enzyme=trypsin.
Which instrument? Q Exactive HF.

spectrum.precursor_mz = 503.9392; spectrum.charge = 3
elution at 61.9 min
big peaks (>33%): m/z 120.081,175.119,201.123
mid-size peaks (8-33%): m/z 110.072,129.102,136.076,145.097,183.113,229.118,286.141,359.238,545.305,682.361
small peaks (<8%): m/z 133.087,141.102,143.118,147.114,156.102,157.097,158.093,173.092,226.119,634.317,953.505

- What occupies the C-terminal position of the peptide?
  Arginine, written R.

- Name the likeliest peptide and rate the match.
  1) DLGVATATVHADLAR (prob. 99%)

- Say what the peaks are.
  175.119 (y1) | 359.238 (y3) | 545.305 (y5) | 682.361 (y6) | 953.505 (y9) | 229.118 (b2) | 286.141 (b3) | 158.093 (y1-NH3) | 201.123 (a2) | 129.102 (int GV-CO) | 145.097 (int AT-CO) | 157.097 (int GV) | 173.092 (int AT) | 110.072 (imm. H)

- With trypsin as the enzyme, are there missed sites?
  No missed sites.

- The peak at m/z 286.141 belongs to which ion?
  Ion: b3. m/z: 286.141. Corresponds to the first 3 residues (DLG), charge 1+.

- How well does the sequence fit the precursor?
  That is an error of +0.7 ppm, since the calculated m/z is 503.9388.

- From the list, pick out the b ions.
  b2 and b3.